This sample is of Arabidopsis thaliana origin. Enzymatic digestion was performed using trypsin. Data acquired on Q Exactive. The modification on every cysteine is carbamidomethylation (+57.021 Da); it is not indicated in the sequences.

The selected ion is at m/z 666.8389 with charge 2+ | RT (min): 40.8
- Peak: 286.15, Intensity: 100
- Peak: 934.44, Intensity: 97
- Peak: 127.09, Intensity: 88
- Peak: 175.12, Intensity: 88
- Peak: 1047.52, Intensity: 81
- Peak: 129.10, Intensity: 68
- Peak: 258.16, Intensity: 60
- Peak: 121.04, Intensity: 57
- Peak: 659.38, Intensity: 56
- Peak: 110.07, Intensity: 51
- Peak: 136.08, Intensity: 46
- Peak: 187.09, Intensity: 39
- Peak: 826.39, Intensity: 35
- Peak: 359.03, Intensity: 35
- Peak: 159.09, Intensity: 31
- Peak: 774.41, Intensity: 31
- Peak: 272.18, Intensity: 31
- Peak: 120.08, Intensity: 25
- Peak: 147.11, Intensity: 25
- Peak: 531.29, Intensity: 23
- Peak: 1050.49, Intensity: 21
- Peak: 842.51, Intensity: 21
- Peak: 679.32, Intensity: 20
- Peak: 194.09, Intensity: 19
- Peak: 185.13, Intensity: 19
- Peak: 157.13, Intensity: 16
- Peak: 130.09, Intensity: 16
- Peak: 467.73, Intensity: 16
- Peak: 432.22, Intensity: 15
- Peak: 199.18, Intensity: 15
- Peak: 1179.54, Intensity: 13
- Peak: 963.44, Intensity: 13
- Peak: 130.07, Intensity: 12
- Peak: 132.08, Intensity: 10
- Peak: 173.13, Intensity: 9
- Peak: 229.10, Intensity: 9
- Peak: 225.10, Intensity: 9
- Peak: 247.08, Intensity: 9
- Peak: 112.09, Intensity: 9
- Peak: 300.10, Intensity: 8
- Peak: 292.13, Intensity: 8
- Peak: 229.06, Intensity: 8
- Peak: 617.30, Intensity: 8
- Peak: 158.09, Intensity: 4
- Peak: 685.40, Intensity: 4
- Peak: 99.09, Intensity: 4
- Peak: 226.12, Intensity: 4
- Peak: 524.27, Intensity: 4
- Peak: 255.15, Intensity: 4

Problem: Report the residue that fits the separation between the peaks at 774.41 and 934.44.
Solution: Subtraction gives 160.03, which matches the residue mass of cysteine (C) with carbamidomethylation (160.03).

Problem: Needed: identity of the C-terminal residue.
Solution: R, that is, arginine.

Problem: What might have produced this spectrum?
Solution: VWICDKVQER, 0.99

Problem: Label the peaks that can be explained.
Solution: imm(R-NH3) 112.09; y1-NH3 158.09; imm(W) 159.09; y1 175.12; a2 258.16; b2 286.15; y3 432.22; y7 2+ 467.73; y8 2+ 524.27; y4 531.29; y9 2+ 617.30; y5 659.38; y6 774.41; y7 934.44; y8 1047.52

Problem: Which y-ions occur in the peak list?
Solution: y1, y3, y4, y5, y6, y7, y8 and y9.